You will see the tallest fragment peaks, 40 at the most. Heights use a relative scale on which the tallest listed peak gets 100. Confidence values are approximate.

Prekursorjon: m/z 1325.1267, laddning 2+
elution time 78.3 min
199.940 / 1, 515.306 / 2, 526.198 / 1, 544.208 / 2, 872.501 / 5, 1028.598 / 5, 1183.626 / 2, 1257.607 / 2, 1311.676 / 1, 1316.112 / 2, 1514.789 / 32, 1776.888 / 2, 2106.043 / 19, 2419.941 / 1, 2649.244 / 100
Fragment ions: 872.501 [y7] | 1028.598 [y8] | 1514.789 [y12] | 1776.888 [y14] | 2106.043 [y17] | 544.208 [b5] | 1183.626 [y10-NH3] | 1311.676 [y11-NH3] | 526.198 [b5-H2O] | 1316.112 [p-H2O 2+] | 2649.244 [p]
Likeliest peptide: C[Pyro-carbamidomethyl]IATDISEFDWQGDRPLNYPLR - 35%
Neutral mass: 2648.239 Da

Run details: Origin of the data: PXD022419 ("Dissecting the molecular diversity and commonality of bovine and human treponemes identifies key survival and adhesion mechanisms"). Conditions of this sample: organism: Treponema phagedenis; material: cell pellet. Digestion of the proteins employed trypsin. Instrument used: Q Exactive.